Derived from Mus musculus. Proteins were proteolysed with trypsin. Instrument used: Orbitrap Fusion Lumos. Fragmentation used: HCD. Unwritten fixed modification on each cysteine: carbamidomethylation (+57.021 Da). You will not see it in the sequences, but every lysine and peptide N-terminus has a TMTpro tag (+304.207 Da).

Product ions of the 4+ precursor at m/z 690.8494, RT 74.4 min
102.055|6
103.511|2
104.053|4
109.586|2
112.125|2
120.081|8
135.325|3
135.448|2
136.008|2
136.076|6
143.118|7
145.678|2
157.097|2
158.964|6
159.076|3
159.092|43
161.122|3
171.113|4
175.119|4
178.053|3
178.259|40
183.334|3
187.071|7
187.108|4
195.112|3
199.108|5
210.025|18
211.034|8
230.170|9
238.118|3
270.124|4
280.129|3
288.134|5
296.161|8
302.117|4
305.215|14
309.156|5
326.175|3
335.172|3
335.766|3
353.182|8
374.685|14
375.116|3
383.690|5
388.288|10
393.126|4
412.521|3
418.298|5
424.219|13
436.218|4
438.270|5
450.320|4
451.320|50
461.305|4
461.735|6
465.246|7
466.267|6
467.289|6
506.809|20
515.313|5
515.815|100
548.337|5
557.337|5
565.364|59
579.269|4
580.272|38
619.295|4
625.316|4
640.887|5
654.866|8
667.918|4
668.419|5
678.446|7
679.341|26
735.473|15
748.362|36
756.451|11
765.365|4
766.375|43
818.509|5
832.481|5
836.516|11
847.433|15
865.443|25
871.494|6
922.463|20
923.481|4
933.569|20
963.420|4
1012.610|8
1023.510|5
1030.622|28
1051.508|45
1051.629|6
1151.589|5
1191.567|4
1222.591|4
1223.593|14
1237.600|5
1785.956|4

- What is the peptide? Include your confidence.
  1. CDVSVGEWTMCTPPTGINK, probability 99%

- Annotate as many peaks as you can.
  - E immonium, 102.055
- M immonium, 104.053
- int GI-CO, 143.118
- int VG, 157.097
- int TG, 159.076
- W immonium, 159.092
- int GI, 171.113
- int GE, 187.071
- int VS, 187.108
- int PP, 195.112
- int TP, 199.108
- int WT-H2O, 270.124
- int WT, 288.134
- int TPP, 296.161
- whole tag, 305.215
- int PPTG, 353.182
- int TMC-H2O, 375.116
- int TMC, 393.126
- y1+, 451.320
- b1+, 465.246
- int PPTGI, 466.267
- y6++, 467.289
- y7-H2O++, 506.809
- y7++, 515.815
- y2-NH3+, 548.337
- y8-H2O++, 557.337
- y2+, 565.364
- b2+, 580.272
- y3+, 678.446
- b3+, 679.341
- y4+, 735.473
- b4-H2O+, 748.362
- b4+, 766.375
- y5-H2O+, 818.509
- y5+, 836.516
- b5-H2O+, 847.433
- b5+, 865.443
- b6+, 922.463
- y6+, 933.569
- y7-H2O+, 1012.610
- a7+, 1023.510
- y7+, 1030.622
- b7+, 1051.508

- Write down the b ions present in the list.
  b1, b2, b3, b4, b5, b6 and b7.